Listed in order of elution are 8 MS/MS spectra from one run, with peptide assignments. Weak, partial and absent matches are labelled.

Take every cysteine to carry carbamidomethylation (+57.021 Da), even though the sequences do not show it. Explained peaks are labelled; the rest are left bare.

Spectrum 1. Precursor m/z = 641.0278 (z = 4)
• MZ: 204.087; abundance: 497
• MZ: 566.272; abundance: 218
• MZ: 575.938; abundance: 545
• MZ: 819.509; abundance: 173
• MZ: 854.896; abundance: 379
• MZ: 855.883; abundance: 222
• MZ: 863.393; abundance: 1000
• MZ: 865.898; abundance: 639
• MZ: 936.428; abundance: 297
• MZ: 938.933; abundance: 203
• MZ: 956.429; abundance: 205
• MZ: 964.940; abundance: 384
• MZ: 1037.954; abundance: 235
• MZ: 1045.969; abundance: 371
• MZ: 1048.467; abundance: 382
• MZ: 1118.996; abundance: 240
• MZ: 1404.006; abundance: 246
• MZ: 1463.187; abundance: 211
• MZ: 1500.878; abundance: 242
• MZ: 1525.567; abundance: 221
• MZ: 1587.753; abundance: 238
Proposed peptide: none found

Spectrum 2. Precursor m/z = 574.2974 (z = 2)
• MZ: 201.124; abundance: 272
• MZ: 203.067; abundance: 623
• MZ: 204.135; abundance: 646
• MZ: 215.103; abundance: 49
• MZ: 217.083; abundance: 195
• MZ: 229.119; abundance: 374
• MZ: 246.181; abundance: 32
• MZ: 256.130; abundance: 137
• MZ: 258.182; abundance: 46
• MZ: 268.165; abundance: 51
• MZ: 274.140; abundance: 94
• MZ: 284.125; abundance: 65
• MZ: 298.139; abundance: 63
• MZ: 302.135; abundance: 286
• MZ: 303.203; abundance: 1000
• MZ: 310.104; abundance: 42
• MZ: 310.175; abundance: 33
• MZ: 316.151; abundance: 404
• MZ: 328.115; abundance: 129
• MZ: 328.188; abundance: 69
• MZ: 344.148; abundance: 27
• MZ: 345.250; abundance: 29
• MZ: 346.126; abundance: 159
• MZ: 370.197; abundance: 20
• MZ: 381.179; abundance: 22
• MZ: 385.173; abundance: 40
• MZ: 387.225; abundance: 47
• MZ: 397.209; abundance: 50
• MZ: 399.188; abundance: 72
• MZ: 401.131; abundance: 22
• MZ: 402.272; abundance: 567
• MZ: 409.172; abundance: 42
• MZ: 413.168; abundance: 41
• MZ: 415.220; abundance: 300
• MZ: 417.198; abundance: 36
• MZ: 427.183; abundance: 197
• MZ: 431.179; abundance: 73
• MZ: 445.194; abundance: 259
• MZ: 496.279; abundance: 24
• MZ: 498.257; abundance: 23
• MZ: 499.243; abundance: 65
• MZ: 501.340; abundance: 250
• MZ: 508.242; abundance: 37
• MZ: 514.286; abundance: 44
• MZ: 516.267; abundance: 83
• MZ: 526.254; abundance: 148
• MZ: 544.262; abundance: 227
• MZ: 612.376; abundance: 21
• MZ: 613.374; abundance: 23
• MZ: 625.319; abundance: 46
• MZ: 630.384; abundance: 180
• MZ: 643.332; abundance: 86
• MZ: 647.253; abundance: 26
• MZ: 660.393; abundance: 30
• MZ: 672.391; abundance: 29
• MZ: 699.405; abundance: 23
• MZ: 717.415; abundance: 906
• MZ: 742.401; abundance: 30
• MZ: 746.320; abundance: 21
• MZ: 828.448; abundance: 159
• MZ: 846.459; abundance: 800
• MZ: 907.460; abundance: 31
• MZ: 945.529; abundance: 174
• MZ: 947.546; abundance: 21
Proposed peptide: none found

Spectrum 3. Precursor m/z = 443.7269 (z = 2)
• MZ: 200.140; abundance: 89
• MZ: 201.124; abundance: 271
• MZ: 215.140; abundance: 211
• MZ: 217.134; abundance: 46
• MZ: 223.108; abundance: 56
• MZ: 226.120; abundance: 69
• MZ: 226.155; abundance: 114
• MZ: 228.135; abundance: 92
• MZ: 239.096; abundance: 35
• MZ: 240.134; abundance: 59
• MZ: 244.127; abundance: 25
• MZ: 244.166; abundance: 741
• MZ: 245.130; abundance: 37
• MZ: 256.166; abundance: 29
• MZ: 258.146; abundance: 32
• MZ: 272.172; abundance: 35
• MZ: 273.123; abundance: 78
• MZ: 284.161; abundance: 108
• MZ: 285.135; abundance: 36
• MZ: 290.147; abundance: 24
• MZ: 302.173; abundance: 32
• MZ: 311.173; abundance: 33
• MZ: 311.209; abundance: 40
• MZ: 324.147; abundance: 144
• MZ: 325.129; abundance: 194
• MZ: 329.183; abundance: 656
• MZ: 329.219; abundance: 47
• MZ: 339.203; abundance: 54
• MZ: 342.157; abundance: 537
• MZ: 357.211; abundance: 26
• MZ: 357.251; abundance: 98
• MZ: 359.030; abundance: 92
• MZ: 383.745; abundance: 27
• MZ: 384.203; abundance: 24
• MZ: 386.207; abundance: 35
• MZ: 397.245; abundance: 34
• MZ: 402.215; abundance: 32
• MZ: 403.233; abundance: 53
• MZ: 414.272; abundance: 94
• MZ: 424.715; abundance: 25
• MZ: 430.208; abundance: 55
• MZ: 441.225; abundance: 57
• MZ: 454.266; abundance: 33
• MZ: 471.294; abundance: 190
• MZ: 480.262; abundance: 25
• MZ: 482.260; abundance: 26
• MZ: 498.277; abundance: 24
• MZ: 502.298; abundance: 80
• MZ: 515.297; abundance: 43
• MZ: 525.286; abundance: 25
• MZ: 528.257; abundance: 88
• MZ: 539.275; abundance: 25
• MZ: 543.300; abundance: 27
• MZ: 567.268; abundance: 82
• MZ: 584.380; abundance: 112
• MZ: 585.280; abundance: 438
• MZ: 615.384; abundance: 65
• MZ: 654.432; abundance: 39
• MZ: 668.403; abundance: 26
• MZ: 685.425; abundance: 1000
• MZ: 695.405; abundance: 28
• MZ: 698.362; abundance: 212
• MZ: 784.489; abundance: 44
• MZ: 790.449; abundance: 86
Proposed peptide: no reliable match
Several fragments fit a peptide of similar m/z: TVTLNLPK (2+), giving b(2) 201.124, y(2) 244.166, b(3) 302.173, y(3) 357.251, y(4) 471.294, y(5) 584.380, y(6) 685.425, y(7) 784.489

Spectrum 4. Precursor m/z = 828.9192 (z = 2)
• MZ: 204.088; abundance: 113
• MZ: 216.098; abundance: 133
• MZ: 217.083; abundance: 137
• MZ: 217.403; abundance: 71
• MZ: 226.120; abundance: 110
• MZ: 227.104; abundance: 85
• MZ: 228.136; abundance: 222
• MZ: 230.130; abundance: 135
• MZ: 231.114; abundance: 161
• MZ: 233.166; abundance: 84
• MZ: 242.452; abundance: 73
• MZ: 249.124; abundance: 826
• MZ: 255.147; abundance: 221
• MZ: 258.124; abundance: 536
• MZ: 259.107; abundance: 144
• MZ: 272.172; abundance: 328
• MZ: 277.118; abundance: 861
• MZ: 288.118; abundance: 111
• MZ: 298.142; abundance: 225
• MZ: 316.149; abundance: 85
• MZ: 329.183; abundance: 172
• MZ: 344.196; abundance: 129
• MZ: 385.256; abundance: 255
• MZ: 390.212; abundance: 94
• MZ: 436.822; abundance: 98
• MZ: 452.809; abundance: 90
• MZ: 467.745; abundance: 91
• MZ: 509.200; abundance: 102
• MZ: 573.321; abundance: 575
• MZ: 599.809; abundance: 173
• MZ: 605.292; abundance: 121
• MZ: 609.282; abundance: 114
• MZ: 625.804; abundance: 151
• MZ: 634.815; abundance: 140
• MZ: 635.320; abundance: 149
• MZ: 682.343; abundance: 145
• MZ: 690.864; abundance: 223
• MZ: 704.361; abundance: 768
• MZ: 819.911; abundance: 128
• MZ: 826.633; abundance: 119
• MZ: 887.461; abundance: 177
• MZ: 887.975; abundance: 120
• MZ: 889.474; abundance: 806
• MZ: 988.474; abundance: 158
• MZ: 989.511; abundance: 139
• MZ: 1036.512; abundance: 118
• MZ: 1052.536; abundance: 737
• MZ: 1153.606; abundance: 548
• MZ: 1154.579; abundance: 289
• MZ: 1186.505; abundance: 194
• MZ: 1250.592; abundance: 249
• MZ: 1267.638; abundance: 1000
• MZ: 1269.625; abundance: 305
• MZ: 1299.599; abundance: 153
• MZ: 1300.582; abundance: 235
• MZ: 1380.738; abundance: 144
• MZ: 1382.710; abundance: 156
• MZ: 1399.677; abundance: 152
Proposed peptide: no peptide assigned

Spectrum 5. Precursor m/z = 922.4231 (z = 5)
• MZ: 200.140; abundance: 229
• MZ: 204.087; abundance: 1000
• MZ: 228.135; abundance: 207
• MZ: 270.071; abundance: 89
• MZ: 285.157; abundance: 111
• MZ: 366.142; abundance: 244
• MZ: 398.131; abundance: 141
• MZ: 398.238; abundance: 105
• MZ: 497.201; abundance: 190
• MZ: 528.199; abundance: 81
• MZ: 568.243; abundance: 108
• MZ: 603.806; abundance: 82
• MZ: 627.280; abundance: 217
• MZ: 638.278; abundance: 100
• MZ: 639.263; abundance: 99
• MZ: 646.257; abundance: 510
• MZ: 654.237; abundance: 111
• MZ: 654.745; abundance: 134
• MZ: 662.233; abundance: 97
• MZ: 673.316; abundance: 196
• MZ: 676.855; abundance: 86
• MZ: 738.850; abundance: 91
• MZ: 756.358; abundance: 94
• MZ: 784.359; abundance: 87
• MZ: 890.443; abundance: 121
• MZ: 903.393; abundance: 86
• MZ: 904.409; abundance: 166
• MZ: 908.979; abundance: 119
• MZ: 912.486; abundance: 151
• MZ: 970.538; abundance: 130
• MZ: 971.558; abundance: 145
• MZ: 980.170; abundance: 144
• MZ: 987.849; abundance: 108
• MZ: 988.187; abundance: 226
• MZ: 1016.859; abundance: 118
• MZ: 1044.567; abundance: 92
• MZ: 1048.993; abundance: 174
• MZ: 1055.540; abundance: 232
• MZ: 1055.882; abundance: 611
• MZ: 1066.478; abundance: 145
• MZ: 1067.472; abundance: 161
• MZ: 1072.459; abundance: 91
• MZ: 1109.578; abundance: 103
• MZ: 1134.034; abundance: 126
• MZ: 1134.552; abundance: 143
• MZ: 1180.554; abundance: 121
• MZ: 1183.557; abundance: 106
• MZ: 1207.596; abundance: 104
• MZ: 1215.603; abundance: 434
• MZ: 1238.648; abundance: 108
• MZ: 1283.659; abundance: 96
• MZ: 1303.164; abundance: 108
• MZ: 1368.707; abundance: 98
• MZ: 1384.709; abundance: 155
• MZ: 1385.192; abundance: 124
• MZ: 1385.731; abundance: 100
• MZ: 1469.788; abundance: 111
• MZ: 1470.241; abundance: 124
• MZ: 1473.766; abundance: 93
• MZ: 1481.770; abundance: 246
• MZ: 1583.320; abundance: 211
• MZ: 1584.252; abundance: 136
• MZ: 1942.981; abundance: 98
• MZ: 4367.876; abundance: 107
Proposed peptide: no reliable match

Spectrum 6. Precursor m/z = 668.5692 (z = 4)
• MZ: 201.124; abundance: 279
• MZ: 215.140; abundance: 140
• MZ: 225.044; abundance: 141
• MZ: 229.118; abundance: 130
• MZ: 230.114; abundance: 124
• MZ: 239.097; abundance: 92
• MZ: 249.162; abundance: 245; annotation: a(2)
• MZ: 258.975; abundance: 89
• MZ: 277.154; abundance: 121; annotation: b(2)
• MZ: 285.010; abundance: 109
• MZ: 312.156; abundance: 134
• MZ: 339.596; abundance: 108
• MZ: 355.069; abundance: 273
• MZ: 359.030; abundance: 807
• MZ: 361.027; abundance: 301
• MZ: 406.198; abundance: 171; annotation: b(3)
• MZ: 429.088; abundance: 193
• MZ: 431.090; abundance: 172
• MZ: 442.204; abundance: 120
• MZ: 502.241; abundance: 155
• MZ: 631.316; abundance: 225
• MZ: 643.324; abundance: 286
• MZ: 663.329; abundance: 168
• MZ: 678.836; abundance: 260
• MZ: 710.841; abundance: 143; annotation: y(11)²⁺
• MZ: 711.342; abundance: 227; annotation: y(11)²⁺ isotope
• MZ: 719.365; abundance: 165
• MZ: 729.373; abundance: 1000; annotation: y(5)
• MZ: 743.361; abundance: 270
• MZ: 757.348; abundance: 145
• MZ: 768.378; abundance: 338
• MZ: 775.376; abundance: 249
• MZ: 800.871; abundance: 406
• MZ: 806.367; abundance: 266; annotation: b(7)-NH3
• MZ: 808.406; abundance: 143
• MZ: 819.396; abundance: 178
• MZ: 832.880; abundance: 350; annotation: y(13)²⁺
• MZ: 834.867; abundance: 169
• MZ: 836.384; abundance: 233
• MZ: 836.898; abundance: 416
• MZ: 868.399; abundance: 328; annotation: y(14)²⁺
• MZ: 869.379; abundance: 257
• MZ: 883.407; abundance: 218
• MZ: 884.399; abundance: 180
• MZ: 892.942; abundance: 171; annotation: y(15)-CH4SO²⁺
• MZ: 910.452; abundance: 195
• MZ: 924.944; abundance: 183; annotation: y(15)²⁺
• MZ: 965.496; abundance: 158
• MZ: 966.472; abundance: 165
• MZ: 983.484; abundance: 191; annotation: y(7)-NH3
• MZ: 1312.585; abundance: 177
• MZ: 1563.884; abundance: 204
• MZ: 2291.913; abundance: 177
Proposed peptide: YLENFGVIADEATTM(ox)RDPFFYR
Match confidence: 0.90
Other candidates: nothing close
Modified residues: oxidation on M15
Formula: C122H175N29O37S
Monoisotopic mass: 2670.2424 Da
Intensity explained: 28%

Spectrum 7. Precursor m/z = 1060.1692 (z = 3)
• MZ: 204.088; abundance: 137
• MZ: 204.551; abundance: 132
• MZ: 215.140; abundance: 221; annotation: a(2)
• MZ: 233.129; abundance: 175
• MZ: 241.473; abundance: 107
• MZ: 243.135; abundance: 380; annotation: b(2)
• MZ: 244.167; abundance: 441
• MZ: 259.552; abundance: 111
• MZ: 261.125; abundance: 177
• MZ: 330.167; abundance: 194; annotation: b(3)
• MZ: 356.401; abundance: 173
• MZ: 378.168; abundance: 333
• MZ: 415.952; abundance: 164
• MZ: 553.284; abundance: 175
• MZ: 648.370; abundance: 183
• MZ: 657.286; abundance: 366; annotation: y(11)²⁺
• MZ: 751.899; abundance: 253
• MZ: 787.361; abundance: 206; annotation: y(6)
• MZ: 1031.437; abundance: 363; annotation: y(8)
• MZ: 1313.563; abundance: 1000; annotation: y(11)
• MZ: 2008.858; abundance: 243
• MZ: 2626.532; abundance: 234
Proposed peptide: LESPLELAEHINVICM(ox)PGQDESFDQYK
Match confidence: 0.60
Other candidates: nothing close

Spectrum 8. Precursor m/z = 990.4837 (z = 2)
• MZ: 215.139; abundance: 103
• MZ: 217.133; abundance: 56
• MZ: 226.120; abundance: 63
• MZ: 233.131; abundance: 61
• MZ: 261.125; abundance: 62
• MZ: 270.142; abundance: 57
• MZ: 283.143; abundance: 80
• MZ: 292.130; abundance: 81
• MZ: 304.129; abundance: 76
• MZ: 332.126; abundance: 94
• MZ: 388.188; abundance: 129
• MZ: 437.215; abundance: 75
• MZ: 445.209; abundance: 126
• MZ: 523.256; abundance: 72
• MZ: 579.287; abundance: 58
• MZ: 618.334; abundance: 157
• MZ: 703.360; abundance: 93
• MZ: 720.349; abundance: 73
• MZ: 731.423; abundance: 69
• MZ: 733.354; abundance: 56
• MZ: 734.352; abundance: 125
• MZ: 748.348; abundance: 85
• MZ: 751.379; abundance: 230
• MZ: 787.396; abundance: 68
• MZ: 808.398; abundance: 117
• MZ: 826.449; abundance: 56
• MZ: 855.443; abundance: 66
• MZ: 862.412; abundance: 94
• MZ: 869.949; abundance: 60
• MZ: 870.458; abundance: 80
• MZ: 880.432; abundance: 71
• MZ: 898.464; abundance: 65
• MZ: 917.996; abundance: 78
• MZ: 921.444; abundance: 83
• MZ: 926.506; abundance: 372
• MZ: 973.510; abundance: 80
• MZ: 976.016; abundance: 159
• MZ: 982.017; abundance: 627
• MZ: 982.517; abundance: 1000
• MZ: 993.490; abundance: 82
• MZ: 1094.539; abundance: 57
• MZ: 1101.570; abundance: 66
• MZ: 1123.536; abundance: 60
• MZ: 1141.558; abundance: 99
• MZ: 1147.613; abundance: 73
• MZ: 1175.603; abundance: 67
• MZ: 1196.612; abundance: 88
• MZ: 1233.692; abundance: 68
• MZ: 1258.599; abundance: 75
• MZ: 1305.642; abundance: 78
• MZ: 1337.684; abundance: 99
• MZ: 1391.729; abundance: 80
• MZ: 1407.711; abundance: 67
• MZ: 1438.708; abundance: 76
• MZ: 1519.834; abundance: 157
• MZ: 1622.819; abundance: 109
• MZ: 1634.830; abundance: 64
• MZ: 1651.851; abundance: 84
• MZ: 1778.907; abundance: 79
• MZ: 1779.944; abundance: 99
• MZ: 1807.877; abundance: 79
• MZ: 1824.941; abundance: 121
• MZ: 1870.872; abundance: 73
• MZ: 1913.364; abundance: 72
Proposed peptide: none found

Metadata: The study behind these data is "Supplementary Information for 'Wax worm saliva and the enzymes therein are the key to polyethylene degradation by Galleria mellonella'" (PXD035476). Source species: Galleria mellonella. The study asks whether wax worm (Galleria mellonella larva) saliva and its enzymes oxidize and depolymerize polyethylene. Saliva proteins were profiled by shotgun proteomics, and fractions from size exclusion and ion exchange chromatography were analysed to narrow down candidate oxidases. Saliva diluted in Tris-Cl/NaCl/DTT/glycerol buffer; tryptic peptides separated on Easy-nLC 1000 with PepMap C18 (15 cm), 60 min gradient; Q Exactive HF, data-dependent top-15 HCD, positive mode; Sequest/Proteome Discoverer search. Conditions of this sample: material: saliva; time: larva; medium: beeswax. The digest was prepared with trypsin. The experiment used Q Exactive HF as its mass spectrometer.